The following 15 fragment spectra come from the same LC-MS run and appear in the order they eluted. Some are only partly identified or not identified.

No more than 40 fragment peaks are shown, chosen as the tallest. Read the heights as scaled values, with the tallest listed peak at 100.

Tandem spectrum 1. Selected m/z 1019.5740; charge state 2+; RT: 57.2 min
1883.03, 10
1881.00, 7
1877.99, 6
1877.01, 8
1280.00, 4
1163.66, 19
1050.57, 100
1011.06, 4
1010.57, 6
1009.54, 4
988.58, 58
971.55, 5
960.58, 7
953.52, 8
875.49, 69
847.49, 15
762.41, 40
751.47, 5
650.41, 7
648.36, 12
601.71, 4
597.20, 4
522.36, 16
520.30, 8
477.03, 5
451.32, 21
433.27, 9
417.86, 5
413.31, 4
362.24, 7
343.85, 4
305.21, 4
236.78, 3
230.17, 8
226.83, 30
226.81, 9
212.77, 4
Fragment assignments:
cleaved tag 305.21
b1+ 362.24
b2+ 433.27
y1+ 451.32
b3+ 520.30
y2+ 522.36
b4+ 648.36
y4+ 650.41
y5+ 751.47
b5+ 762.41
a6+ 847.49
b6+ 875.49
y7+ 953.52
a7+ 960.58
b7-NH3+ 971.55
b7+ 988.58
p-H2O++ 1010.57
p-NH3++ 1011.06
y8+ 1050.57
y9+ 1163.66
Suggested sequence: [TMTpro]-GASQNIIPS[Formyl]STGAAK[TMTpro]
Reliability: 45%
Next best: [TMTpro]-GASQNIIPSS[Formyl]TGAAK[TMTpro] (45%)

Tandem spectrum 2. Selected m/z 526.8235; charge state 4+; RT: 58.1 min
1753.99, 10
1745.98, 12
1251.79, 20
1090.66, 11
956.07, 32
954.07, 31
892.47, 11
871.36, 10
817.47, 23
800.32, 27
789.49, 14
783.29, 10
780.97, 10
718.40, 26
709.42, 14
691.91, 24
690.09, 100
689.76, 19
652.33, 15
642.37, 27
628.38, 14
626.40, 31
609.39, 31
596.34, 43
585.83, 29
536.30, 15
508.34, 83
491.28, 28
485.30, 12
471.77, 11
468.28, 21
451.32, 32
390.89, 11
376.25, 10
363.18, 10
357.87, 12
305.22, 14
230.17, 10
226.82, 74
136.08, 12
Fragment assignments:
cleaved tag 305.22
b6+++ 357.87
b7+++ 390.89
y1+ 451.32
b5++ 471.77
y2+ 508.34
b6++ 536.30
b7++ 585.83
y3+ 609.39
b8++ 642.37
b9++ 691.91
Suggested sequence: [TMTpro]-IRRD[Dehydrated]DEVIVLTGK[TMTpro]
Reliability: 45%
Next best: [TMTpro]-IRRDD[Dehydrated]EVIVLTGK[TMTpro] (45%)

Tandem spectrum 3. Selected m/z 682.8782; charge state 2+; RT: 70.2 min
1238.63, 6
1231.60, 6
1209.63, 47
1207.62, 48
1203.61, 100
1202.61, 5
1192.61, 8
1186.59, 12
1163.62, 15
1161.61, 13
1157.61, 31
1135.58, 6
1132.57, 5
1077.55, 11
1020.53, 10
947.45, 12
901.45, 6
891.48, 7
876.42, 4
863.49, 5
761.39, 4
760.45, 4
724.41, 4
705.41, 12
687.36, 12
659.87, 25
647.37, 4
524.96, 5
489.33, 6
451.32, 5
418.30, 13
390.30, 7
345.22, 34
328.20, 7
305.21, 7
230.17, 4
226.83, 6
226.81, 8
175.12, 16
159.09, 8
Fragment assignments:
W immonium 159.09
y1+ 175.12
cleaved tag 305.21
y3-NH3+ 328.20
y3+ 345.22
a1+ 390.30
b1+ 418.30
b2+ 489.33
b4+ 705.41
y6+ 761.39
a5+ 863.49
y7+ 876.42
b5+ 891.48
y8+ 947.45
b6+ 1020.53
b7+ 1077.55
Suggested sequence: [TMTpro]-LAS[Formyl]TWEGIR
Reliability: 85%
Next best: [TMTpro]-LAST[Formyl]WEGIR (5%)
Intensity explained: 30%; Cleavages seen: 8 of 8; Order not shown by the fragments: none

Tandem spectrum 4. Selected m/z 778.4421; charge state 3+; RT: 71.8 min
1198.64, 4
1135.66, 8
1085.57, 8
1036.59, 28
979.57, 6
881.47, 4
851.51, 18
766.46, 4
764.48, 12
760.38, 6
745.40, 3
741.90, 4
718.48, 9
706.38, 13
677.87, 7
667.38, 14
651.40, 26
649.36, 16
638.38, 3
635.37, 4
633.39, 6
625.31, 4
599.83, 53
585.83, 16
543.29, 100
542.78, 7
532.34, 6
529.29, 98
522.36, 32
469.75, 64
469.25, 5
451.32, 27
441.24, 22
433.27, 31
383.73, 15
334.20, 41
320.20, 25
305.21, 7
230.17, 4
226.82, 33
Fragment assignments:
cleaved tag 305.21
b3++ 334.20
b4++ 383.73
b1+ 433.27
b5++ 441.24
y1+ 451.32
b6++ 469.75
y2+ 522.36
b7++ 543.29
b8++ 599.83
y3-H2O+ 633.39
b9++ 649.36
y3+ 651.40
b3+ 667.38
b10++ 677.87
b11++ 706.38
b12++ 741.90
y4+ 764.48
b4+ 766.46
y5+ 851.51
b5+ 881.47
y7+ 979.57
y8+ 1036.59
b7+ 1085.57
y9+ 1135.66
b8+ 1198.64
Suggested sequence: [TMTpro]-QPHVN[Deamidated]GFLVGGASLEAK[TMTpro]
Reliability: 99%
Next best: nothing close
Intensity explained: 72%; Cleavages seen: 15 of 16; Protein: Triosephosphate isomerase (tpiA, Q6MP18); Taxon: Bdellovibrio bacteriovorus; Order not shown by the fragments: P2-H3

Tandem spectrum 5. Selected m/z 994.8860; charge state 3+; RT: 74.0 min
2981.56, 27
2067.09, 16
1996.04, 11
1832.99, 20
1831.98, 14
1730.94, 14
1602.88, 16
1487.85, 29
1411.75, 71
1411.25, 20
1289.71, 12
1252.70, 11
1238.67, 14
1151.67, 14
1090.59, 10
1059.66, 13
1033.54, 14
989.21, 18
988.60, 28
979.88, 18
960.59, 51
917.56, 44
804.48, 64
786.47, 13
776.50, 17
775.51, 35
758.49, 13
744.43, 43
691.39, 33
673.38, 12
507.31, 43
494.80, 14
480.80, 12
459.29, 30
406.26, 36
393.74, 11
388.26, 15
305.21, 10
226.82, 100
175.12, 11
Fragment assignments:
y1+ 175.12
cleaved tag 305.21
y4++ 388.26
b1+ 406.26
y6++ 480.80
b2+ 507.31
b4-H2O+ 673.38
b4+ 691.39
y11++ 744.43
y4-NH3+ 758.49
y4+ 775.51
b5-H2O+ 786.47
b5+ 804.48
b6+ 917.56
y6+ 960.59
b7+ 988.60
p-NH3+++ 989.21
y16++ 1033.54
y7+ 1059.66
b8+ 1151.67
y20++ 1238.67
b9+ 1252.70
y11+ 1487.85
y12+ 1602.88
y13+ 1730.94
y14+ 1831.98
y14+ isotope 1832.99
Suggested sequence: [TMTpro]-TTPSIIAYTQDGET[Formyl]LVGQPAK[TMTpro]R
Reliability: 85%
Next best: nothing close
Intensity explained: 64%; Cleavages seen: 14 of 21; Order not shown by the fragments: P3-S4, G12-L15, G17-Q18, P19-K21

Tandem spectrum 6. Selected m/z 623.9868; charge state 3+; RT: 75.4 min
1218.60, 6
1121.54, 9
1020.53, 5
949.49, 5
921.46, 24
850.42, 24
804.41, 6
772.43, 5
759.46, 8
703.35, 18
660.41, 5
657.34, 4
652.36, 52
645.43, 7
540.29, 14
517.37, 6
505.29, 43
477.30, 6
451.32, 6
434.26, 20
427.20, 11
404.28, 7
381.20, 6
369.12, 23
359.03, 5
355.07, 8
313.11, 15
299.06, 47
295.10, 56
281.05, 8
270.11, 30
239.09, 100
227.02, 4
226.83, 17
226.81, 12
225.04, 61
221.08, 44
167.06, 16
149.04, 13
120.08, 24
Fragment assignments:
F immonium 120.08
PGD internal 270.11
y3+ 427.20
b1+ 434.26
a2+ 477.30
b2+ 505.29
y4+ 540.29
b3+ 652.36
y5+ 703.35
y6+ 850.42
b6+ 921.46
y7+ 949.49
b7+ 1020.53
y9+ 1121.54
y10+ 1218.60
Suggested sequence: [TMTpro]-EAFPGDVFYLHS[Formyl]R
Reliability: 85%
Next best: nothing close
Intensity explained: 37%; Cleavages seen: 9 of 12; Order not shown by the fragments: G5-D6, H11-R13

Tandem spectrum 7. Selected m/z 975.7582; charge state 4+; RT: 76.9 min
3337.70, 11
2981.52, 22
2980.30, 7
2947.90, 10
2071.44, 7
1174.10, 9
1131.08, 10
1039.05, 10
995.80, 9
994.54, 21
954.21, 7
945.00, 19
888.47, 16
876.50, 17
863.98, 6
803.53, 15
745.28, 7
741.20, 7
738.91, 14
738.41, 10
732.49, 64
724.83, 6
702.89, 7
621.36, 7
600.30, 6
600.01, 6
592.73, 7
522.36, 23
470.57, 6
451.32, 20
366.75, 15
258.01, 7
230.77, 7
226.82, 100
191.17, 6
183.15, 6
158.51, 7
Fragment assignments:
y4++ 366.75
y1+ 451.32
y2+ 522.36
b6++ 621.36
b7++ 702.89
y4+ 732.49
b8++ 738.41
b8++ isotope 738.91
y5+ 803.53
b11++ 888.47
b12++ 945.00
b13++ 994.54
b17++ 1174.10
Suggested sequence: [TMTpro]-GANFDK[TMTpro]YAGQDIVSNASC[Carbamidomethyl]TTN[Deamidated]C[Carbamidomethyl]LAPLAK[TMTpro]
Reliability: 45%
Next best: [TMTpro]-GANFDK[TMTpro]YAGQDIVSN[Deamidated]ASC[Carbamidomethyl]TTNC[Carbamidomethyl]LAPLAK[TMTpro] (35%); [TMTpro]-GANFDK[TMTpro]YAGQDIVSNASC[Carbamidomethyl]TTNC[Carbamidomethyl]LAPLAK[TMTpro] isolated at M+1 (5%)

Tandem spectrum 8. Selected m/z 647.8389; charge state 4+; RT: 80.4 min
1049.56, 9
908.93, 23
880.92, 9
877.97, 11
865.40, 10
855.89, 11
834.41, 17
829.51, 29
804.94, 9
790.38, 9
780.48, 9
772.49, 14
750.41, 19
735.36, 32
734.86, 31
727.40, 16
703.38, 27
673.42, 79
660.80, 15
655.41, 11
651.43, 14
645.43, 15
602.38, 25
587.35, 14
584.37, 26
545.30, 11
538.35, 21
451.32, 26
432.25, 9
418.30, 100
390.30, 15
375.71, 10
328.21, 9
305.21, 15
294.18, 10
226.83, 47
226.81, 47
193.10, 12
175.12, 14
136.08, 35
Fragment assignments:
Y immonium 136.08
y1+ 175.12
cleaved tag 305.21
a1+ 390.30
b1+ 418.30
y4+ 545.30
b3-H2O+ 584.37
b3+ 602.38
a4+ 645.43
b4-H2O+ 655.41
b4+ 673.42
y6+ 703.38
y13++ 734.86
y13++ isotope 735.36
b5+ 772.49
y14-NH3++ 790.38
b6+ 829.51
y7+ 834.41
y16++ 908.93
Suggested sequence: [TMTpro]-IPSAVGYQPTLATEMGTLQER and a sodium ion in place of a proton (+21.982 Da), position not fixed by the fragments
Reliability: 90%
Next best: nothing close
Protein: ATP synthase subunit beta (atpD, Q6MGM7); Taxon: Bdellovibrio bacteriovorus

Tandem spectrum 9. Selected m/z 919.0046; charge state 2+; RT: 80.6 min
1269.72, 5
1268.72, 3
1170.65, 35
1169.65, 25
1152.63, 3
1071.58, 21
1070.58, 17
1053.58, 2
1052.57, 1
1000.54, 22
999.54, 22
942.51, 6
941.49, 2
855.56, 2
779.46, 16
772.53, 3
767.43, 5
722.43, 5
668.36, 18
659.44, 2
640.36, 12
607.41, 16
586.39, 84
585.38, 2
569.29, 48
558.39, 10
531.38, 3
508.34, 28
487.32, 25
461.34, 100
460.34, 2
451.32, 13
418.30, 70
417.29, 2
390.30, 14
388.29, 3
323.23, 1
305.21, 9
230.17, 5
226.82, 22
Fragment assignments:
cleaved tag 305.21
a1+ 390.30
b1+ 418.30
y1+ 451.32
y2+ 508.34
b2+ 569.29
y3+ 607.41
a3+ 640.36
b3+ 668.36
y4+ 722.43
b4+ 767.43
y5+ 779.46
y6+ 942.51
y7+ 999.54
y7+ isotope 1000.54
y8-H2O+ 1052.57
y8-H2O+ isotope 1053.58
y8+ 1070.58
y8+ isotope 1071.58
y9+ 1169.65
y9+ isotope 1170.65
y10+ 1268.72
Suggested sequence: [TMTpro]-IC[Trioxidation]VVAGYGDVGK[TMTpro]
Reliability: 90%
Next best: nothing close
Intensity explained: 60%; Cleavages seen: 11 of 11; Protein: Adenosylhomocysteinase (ahcY, Q6MNC0); Taxon: Bdellovibrio bacteriovorus; Order not shown by the fragments: none

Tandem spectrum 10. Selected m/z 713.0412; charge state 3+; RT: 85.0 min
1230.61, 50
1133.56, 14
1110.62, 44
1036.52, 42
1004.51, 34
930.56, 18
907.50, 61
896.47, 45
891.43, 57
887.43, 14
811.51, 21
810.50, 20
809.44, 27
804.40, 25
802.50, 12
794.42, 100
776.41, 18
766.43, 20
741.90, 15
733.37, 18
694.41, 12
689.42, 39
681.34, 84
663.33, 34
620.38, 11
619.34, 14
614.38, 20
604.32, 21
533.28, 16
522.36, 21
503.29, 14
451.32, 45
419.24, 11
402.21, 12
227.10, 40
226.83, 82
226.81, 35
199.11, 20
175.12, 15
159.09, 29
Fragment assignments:
y1+ 175.12
PE-CO internal 199.11
PE internal 227.10
y3-NH3+ 402.21
y3+ 419.24
y4+ 533.28
y5+ 604.32
b4-H2O+ 663.33
b4+ 681.34
y6+ 733.37
a5+ 766.43
b5-H2O+ 776.41
b5+ 794.42
y7+ 804.40
y8+ 891.43
b6+ 907.50
y9+ 1004.51
y10+ 1133.56
y11+ 1230.61
Suggested sequence: [TMTpro]-S[Formyl]SSSLLPELSAEANPFR
Reliability: 20%
Next best: [TMTpro]-SS[Formyl]SSLLPELSAEANPFR (20%); [TMTpro]-SSS[Formyl]SLLPELSAEANPFR (20%); [TMTpro]-SSSS[Formyl]LLPELSAEANPFR (20%)

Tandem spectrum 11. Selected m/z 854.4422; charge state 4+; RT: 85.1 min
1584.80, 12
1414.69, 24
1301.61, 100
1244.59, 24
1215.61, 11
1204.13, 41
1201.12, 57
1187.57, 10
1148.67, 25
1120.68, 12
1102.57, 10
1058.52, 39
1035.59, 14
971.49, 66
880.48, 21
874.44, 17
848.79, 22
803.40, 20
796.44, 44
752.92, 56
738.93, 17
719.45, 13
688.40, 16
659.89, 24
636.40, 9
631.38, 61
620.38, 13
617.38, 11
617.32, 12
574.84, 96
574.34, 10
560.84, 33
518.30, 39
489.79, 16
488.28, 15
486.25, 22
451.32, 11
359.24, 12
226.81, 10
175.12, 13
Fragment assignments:
y1+ 451.32
b3+ 620.38
y3+ 636.40
b4+ 719.45
Suggested sequence: [TMTpro]-MIAVTTTSGTGSEVTPFAVVTDDATGQK[TMTpro] plus a sodium ion in place of a proton (+21.982 Da), site not determined
Reliability: 40%
Next best: nothing close

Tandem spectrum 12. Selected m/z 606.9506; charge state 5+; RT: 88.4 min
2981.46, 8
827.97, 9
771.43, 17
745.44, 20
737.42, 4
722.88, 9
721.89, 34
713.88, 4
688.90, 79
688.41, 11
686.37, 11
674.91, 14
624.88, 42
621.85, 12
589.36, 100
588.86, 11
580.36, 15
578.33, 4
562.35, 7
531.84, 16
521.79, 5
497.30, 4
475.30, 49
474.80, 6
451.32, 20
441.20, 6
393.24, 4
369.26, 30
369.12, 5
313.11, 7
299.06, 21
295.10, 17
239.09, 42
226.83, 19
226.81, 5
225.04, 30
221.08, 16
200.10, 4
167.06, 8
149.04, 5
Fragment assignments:
AQ internal 200.10
b1++ 369.26
PDLD internal 441.20
y1+ 451.32
b3++ 475.30
y6++ 521.79
b4++ 531.84
y7++ 578.33
b5++ 589.36
y8++ 621.85
b6++ 624.88
y9++ 686.37
b7++ 688.90
y10++ 721.89
b8++ 745.44
y11++ 771.43
y12++ 827.97
Suggested sequence: [TMTpro]-K[TMTpro]PDLDAQLVAESIAQQLEK[TMTpro] with a sodium ion in place of a proton (+21.982 Da); the site is not settled
Reliability: 90%
Next best: nothing close
Protein: Small ribosomal subunit protein uS3 (rpsC, Q6MJ20); Taxon: Bdellovibrio bacteriovorus

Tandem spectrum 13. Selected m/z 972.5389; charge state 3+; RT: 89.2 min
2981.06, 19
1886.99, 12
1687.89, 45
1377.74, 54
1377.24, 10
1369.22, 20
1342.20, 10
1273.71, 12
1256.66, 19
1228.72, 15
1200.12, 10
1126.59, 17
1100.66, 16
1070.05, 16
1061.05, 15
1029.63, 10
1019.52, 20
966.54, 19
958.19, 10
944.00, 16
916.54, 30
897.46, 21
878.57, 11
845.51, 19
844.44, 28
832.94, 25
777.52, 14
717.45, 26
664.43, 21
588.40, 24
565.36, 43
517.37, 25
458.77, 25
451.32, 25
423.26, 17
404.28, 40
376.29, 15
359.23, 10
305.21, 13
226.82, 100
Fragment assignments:
cleaved tag 305.21
a1+ 376.29
b1+ 404.28
y1+ 451.32
b2+ 517.37
y2+ 565.36
b3+ 588.40
y3+ 664.43
b4+ 717.45
y4+ 777.52
y12++ 844.44
b5+ 845.51
y5+ 878.57
b6+ 916.54
y14++ 944.00
p-H2O+++ 966.54
b7+ 1029.63
b8+ 1100.66
y19++ 1200.12
b9+ 1228.72
y20++ 1256.66
y8+ 1273.71
y12+ 1687.89
y14+ 1886.99
Suggested sequence: [TMTpro]-VLAEQALAQPTTDELMTLVNK[TMTpro] and a sodium ion in place of a proton (+21.982 Da), position not fixed by the fragments
Reliability: 90%
Next best: nothing close

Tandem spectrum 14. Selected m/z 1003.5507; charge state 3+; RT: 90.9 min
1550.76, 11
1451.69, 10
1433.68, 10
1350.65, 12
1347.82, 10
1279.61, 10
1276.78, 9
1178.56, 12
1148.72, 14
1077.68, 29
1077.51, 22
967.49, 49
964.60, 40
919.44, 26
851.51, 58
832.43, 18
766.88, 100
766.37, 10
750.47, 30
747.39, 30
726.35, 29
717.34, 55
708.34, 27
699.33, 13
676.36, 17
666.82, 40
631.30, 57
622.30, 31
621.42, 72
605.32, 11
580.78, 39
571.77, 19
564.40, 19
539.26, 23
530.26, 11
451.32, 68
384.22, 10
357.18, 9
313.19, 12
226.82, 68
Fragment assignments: no assignments
Suggested sequence: not identified

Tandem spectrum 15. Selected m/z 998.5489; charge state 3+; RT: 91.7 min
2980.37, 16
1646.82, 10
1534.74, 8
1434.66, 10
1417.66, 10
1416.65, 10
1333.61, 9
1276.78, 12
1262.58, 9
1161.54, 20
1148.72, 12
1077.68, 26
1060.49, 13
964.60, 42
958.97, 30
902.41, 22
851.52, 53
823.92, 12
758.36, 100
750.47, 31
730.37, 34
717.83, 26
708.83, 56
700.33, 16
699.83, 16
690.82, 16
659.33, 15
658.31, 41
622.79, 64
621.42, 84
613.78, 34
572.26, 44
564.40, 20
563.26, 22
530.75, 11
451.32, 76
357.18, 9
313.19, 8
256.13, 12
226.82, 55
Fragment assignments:
LAQ internal 313.19
y1+ 451.32
y2+ 564.40
y3+ 621.42
b4+ 659.33
b5+ 730.37
y4+ 750.47
y5+ 851.52
b7+ 902.41
y6+ 964.60
b9+ 1060.49
y7+ 1077.68
y8+ 1148.72
b10+ 1161.54
b11+ 1262.58
y9+ 1276.78
b12+ 1333.61
b13-H2O+ 1416.65
b13-H2O+ isotope 1417.66
b13+ 1434.66
b15+ 1646.82
Suggested sequence: [TMTpro]-AN[Ammonia-loss]DAAGDGTTTATVLAQAIITEGLK[TMTpro]
Reliability: 70%
Next best: nothing close

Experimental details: Peptides were generated by digestion with trypsin. The peptides were measured on Orbitrap Fusion Lumos.